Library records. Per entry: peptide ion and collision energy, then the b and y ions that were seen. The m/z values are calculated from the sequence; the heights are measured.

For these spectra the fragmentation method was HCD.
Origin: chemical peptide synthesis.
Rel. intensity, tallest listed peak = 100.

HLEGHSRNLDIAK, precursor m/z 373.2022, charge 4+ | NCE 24
147.113 22 (y1)
218.150 15 (y2)
251.150 15 (b2)
287.640 8 (b5 2+)
311.155 5 (b8 3+)
331.234 10 (y3)
348.849 5 (b9 3+)
351.865 8 (y9 3+)
370.872 15 (y10 3+)
380.193 5 (b3)
387.192 75 (b10 3+)
424.886 5 (b11 3+)
437.214 8 (b4)
446.261 5 (y4)
448.565 5 (b12 3+)
451.581 10 (y12 3+)
458.764 25 (y8 2+)
466.228 8 (b8 2+)
527.294 2 (y9 2+)
555.804 8 (y10 2+)
580.284 100 (b10 2+)
620.326 5 (y11 2+)
636.826 25 (b11 2+)

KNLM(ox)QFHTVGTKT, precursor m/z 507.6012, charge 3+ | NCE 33
120.066 100 (y1)
243.145 13 (b2)
248.160 26 (y2)
356.229 4 (b3)
372.206 9 (y7 2+)
406.230 22 (y4)
458.229 35 (b7 2+)
505.298 17 (y5)
508.753 35 (b8 2+)
558.287 9 (b9 2+)
583.287 9 (y10 2+)
586.798 22 (b10 2+)
606.346 22 (y6)
631.323 9 (b5)
637.322 13 (b11 2+)
639.829 9 (y11 2+)
696.851 9 (y12 2+)
701.369 9 (b12 2+)
743.405 9 (y7)
778.392 9 (b6)

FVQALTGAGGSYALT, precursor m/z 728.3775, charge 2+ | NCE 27
120.066 32 (y1)
233.150 100 (y2)
247.144 40 (b2)
304.187 9 (y3)
375.203 84 (b3)
446.240 97 (b4)
467.250 7 (y4)
554.282 8 (y5)
559.324 82 (b5)
660.372 53 (b6)
717.393 14 (b7)
739.362 7 (y8)
788.430 49 (b8)
796.384 20 (y9)
845.452 17 (b9)
897.431 29 (y10)
902.473 18 (b10)
989.505 58 (b11)
1010.515 7 (y11)
1152.568 16 (b12)
1223.605 66 (b13)

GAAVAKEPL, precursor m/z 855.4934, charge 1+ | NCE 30
132.102 1 (y1)
200.103 14 (b3)
229.155 10 (y2)
299.171 22 (b4)
358.197 2 (y3)
370.208 26 (b5)
486.292 8 (y4)
498.303 8 (b6)
557.329 5 (y5)
627.346 100 (b7)
724.399 2 (b8)

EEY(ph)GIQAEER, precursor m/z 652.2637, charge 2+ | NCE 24
175.119 10 (y1)
259.092 8 (b2)
304.162 22 (y2)
433.204 36 (y3)
502.122 5 (b3)
504.241 96 (y4)
523.221 13 (y8 2+)
559.144 4 (b4)
587.742 3 (y9 2+)
632.300 100 (y5)
672.228 4 (b5)
745.384 9 (y6)
800.286 2 (b6)
802.405 31 (y7)
1000.366 1 (b8)
1045.435 24 (y8)

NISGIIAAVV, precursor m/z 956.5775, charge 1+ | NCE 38
217.155 5 (y2)
228.134 100 (b2)
315.166 13 (b3)
372.188 57 (b4)
485.272 25 (b5)
598.356 6 (b6)
669.393 6 (b7)
740.430 3 (b8)